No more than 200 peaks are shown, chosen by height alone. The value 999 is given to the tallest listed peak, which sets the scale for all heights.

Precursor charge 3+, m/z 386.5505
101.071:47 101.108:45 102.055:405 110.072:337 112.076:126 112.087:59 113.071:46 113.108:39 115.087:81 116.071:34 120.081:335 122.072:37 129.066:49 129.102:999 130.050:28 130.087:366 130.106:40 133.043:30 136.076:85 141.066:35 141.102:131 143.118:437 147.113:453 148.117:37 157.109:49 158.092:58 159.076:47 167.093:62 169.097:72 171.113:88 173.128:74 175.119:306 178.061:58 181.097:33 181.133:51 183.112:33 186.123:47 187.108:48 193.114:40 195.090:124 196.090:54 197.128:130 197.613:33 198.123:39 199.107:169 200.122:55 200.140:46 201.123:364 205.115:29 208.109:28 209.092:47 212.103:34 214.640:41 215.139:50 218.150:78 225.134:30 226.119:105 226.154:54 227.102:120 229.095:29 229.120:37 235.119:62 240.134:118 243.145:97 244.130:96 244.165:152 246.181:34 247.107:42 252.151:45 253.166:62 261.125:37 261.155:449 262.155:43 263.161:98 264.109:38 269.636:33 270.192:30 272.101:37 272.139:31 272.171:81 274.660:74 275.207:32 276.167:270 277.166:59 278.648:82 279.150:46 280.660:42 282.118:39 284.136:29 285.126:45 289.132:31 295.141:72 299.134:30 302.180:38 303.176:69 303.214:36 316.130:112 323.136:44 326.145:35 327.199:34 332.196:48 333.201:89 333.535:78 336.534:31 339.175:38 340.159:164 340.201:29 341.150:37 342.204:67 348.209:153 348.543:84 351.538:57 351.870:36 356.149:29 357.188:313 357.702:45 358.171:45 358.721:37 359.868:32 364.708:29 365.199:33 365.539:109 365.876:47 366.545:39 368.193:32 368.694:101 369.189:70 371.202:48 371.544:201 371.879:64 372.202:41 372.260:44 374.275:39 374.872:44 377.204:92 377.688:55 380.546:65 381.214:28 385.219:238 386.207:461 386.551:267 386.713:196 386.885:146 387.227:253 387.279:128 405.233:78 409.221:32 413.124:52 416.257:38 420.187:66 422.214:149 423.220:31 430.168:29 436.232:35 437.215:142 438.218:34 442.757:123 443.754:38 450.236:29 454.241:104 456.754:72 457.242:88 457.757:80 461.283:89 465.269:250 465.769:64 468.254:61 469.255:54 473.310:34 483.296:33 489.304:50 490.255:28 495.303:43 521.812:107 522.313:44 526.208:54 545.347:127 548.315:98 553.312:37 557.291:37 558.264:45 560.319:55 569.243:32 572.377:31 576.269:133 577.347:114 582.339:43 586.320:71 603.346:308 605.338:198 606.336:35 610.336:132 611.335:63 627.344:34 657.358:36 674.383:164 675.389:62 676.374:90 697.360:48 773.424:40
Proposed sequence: DLRPAGSK[+57.0215]TR
P(correct): 90%
Molecular formula: C47H84N18O16
Theoretical neutral mass: 1156.6313 Da
From protein: Very-long-chain enoyl-CoA reductase (Tecr, Q9CY27)
Organism: Mus musculus
Precursor neutral mass: 1156.630 Da
Stretches of unproven order: none
Fragment matches: 112.087 = immonium R-NH3; 157.109 = y1-H2O; 158.092 = y1-NH3; 175.119 = y1; 193.114 = b3 2+; 201.123 = a2; 229.120 = b2; 274.660 = y4 2+; 276.167 = y2; 303.176 = y5 2+; 348.209 = y9 3+; 348.543 = y9 3+ M+1; 368.193 = b3-NH3; 380.546 = parent-H2O 3+; 386.551 = parent 3+; 386.885 = parent 3+ M+1; 456.754 = y8-NH3 2+; 461.283 = y3; 465.269 = y8 2+; 465.769 = y8 2+ M+1; 521.812 = y9 2+; 522.313 = y9 2+ M+1; 548.315 = y4; 553.312 = b5; 582.339 = a6; 605.338 = y5; 606.336 = y5 M+1; 610.336 = b6; 611.335 = b6 M+1; 676.374 = y6; 697.360 = b7; 773.424 = y7

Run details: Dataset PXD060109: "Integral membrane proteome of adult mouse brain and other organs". Organism: Mus musculus. Sample details: genotype: wild type; material: skeletal muscle; extract: integral membrane fraction (carbonate-extracted); time: adult. The peptides come from proteins digested with trypsin.